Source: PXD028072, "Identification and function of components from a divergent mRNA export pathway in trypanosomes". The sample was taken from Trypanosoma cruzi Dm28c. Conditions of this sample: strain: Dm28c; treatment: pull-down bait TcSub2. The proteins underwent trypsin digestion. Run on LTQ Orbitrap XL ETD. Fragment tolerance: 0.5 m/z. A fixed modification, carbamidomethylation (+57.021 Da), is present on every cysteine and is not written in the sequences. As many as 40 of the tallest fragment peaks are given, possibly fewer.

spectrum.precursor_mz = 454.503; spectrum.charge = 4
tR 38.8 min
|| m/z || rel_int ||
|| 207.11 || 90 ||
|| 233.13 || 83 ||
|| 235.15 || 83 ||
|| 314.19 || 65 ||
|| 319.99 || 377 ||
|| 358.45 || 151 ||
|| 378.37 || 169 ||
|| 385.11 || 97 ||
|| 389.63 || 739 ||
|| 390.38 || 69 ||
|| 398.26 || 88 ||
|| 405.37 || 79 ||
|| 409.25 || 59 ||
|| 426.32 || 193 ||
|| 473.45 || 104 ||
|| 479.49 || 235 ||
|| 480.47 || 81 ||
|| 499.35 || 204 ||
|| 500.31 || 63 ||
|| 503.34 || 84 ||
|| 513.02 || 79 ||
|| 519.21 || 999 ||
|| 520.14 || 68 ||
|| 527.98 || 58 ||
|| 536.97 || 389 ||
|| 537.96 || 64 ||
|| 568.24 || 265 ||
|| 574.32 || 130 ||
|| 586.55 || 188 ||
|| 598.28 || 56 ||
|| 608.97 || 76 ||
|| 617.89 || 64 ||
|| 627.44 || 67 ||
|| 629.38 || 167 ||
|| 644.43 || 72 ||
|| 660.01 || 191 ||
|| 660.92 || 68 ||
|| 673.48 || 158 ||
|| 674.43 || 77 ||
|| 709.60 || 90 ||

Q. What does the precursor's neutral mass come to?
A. Subtract 1.00728 from the m/z and multiply the result by 4: 1813.983 Da.

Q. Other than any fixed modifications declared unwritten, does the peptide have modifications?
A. No, nothing to report.

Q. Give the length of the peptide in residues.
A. It contains 15 residues.

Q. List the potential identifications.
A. LFHVFVDSDKKPQVR
Assignment confidence: 0.99

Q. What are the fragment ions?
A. 499.35 -> y4, 627.44 -> y5, 378.37 -> y6^2, 479.49 -> y8^2, 319.99 -> y8^3, 536.97 -> y9^2, 358.45 -> y9^3, 586.55 -> y10^2, 660.01 -> y11^2, 709.60 -> y12^2, 519.21 -> y13^3, 568.24 -> y14^3, 398.26 -> b3, 644.43 -> b5, 233.13 -> a2, 473.45 -> b8^2 or y12^3, 500.31 -> y4 isotope

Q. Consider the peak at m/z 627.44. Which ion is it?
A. Peak m/z 627.44 -> y5: the last 5 residues (KPQVR), charge 1+.

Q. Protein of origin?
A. Trans-sialidase (C3747_158g58, A0A2V2W6F6), residues 249 to 263 (other genes whose proteins hold it: 1).

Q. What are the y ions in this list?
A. y4, y5, y6, y8, y9, y10, y11, y12, y13 and y14.